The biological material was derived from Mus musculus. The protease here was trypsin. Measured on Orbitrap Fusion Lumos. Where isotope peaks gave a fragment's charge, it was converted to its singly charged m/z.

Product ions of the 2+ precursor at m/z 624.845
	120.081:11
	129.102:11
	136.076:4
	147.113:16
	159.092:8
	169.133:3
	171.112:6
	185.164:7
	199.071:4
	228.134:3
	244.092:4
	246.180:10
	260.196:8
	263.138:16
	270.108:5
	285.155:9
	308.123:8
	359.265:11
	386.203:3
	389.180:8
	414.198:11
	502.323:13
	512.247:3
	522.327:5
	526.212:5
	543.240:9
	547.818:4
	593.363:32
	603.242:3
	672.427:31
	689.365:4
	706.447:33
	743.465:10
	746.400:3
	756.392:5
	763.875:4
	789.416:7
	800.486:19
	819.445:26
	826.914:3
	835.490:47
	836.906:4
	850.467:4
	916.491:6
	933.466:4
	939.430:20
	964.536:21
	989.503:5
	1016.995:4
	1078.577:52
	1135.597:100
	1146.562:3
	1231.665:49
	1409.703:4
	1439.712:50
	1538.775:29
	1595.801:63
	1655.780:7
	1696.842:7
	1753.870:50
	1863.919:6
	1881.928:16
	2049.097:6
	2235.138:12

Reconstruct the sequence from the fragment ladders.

Precursor m/z 624.845, charge 2+, neutral mass 1247.675 Da.

Reading from the C-terminal end, the y series starts at water plus a proton (19.018):
y1 147.113: +128.095 = K
y2 246.180: +99.067 = V
y3 359.265: +113.085 = L/I
y4 522.327: +163.062 = Y
y5 593.363: +71.036 = A
y6 706.447: +113.084 = L/I
y7 835.490: +129.043 = E
y8 964.536: +129.046 = E
y9 1078.577: +114.041 = N
y10 1135.597: +57.020 = G
From the end of the y ladder to the whole peptide (MH+): 113.09 = L/I

The b ions, taken from the N-terminus, build up from a proton (1.007):
b2 171.112: +170.105 = perhaps A + V, or G + L/I (order unknown)
b3 285.155: +114.043 = N
b4 414.198: +129.043 = E
b5 543.240: +129.042 = E

It matches IGNEEIAYLVK, which is 1247.676 Da by calculation. The ladders do not distinguish L from I.

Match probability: 99%
Peak annotations:
129.102 y1-H2O
136.076 immonium Y
147.113 y1
171.112 b2
246.180 y2
285.155 b3
359.265 y3
386.203 a4
414.198 b4
522.327 y4
526.212 b5-NH3
543.240 b5
593.363 y5
706.447 y6
835.490 y7
964.536 y8
1078.577 y9
1135.597 y10